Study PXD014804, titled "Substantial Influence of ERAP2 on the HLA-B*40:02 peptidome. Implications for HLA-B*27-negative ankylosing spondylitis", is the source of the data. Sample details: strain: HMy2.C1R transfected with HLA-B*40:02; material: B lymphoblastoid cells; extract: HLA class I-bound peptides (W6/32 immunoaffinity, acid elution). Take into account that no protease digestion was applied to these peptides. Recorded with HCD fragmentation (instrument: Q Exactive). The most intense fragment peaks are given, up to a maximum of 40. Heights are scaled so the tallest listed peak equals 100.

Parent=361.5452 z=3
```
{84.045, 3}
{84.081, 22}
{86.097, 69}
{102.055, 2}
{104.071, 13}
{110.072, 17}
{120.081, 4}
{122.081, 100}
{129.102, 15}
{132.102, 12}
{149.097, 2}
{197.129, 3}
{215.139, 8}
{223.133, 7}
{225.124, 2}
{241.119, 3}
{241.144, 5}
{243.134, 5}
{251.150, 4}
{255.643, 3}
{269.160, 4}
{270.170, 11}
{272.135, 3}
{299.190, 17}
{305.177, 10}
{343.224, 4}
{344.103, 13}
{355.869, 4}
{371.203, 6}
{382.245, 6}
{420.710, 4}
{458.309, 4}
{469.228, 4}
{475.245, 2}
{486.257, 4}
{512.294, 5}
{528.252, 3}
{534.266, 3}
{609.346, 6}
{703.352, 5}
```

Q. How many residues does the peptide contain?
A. Residue count: 9.

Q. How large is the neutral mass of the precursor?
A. First m/z − 1.00728, then × 3: 1081.614 Da.

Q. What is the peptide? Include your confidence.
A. KELDSKLHL (prob. 0.99)

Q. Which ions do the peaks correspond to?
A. 84.045: immonium E-H2O, 84.081: immonium K-NH3, 86.097: immonium L/I, 102.055: immonium E, 110.072: immonium H, 132.102: y1, 241.119: b2-NH3, 251.150: y2-H2O, 269.160: y2, 299.190: y5^2, 355.869: p-NH3^3, 382.245: y3, 469.228: b4-NH3, 486.257: b4

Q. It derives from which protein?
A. Centromere protein F (CENPF, P49454), residues 1805 to 1813.